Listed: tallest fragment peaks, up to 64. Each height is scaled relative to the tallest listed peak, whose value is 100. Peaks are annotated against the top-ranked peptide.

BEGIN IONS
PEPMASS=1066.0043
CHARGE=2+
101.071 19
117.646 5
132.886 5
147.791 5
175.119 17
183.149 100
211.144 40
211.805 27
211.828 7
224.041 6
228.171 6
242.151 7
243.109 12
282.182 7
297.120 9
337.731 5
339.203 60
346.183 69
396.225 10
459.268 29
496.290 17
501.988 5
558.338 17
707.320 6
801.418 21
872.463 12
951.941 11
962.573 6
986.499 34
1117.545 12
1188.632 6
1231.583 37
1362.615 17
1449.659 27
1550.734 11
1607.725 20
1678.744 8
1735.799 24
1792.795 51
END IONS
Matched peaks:
175.119  y_1+ +R
346.183  y_3+ +GN
459.268  y_4+ +I
558.338  y_5+ +V
801.418  y_7+ +NE
872.463  y_8+ +A
986.499  y_9+ +N
1117.545  y_10+ +M
1231.583  y_11+ +N
1362.615  y_12+ +M
1449.659  y_13+ +S
1607.725  y_15+ +GT
1678.744  y_16+ +A
1735.799  y_17+ +G
1792.795  y_18+ +G
211.144  b_2+ +PI
339.203  b_3+ +Q
396.225  b_4+ +G
951.941  y_19-H2O++
183.149  a_2+
242.151  int IQ
243.109  int QGG
101.071  Imm-Q
Rank 1: PIQGGAGTSMNMNANEVIGNR
Probability: 0.99
Modified residues: none
Elemental formula: C85H143N29O31S2
Matched intensity: 83%
Bonds covered: 16 of 20
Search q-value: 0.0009
Source protein: Aspartate ammonia-lyase (ansB, P26899)
Measured neutral mass: 2129.994 Da
Cleavage: one end was not made by the enzyme

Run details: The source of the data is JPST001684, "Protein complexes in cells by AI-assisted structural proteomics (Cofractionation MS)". This one is from Bacillus subtilis subsp. subtilis str. 168. Conditions of this sample: strain: 168. Digest: trypsin. What were the spectra measured on? Q Exactive.